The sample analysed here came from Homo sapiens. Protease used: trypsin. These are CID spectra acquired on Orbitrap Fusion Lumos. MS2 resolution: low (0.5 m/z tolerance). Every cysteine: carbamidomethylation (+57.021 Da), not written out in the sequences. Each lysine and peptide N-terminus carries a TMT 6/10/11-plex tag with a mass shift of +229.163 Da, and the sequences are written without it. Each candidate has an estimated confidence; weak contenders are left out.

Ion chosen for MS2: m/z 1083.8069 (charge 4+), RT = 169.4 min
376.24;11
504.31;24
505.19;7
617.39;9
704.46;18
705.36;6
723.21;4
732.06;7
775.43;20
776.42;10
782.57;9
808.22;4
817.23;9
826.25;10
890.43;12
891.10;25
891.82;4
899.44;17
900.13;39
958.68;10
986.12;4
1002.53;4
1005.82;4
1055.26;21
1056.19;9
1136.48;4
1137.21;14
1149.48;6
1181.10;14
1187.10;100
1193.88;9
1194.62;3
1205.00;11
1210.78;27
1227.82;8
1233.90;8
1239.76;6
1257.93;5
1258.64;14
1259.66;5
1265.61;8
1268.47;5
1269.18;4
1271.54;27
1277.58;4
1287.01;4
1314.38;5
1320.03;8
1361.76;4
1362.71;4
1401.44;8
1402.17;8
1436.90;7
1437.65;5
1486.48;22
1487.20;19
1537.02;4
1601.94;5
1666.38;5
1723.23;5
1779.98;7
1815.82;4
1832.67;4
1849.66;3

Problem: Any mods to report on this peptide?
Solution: Modifications to report: none.

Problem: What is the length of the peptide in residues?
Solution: Number of residues: 35.

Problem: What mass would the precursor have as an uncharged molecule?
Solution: Mass (neutral) 4331.198 Da, computed as (m/z − 1.00728) × 4.

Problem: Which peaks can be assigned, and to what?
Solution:
- 376.24: y1 +K
- 504.31: y2 +Q
- 617.39: y3 +L
- 704.46: y4 +S
- 775.43: y5 +A
- 1002.53: y7 +NI
- 1361.76: y10 +TEE
- 732.06: b11++
- 782.57: b12++ +T
- 826.25: b13++ +S
- 899.44: b14++ +F
- 1055.26: b17++ +PDV
- 1136.48: b18++ +Y
- 1193.88: b19++ +N
- 1401.44: b23++
- 1436.90: b24++ +A
- 1486.48: b25++ +V
- 1537.02: b26++ +T
- 1210.78: y20-H2O++
- 890.43: b14-H2O++
- 1277.58: b21-H2O++
- 505.19: y2 13C
- 705.36: y4 13C
- 776.42: y5 13C

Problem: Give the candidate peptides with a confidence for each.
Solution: LPLQQHETASQTSFPDVYNEGTQAVTEENIASLQK (0.99)

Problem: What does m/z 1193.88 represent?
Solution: It is b19++ at m/z 1193.88: the first 19 residues (LPLQQHETASQTSFPDVYN), charge 2+.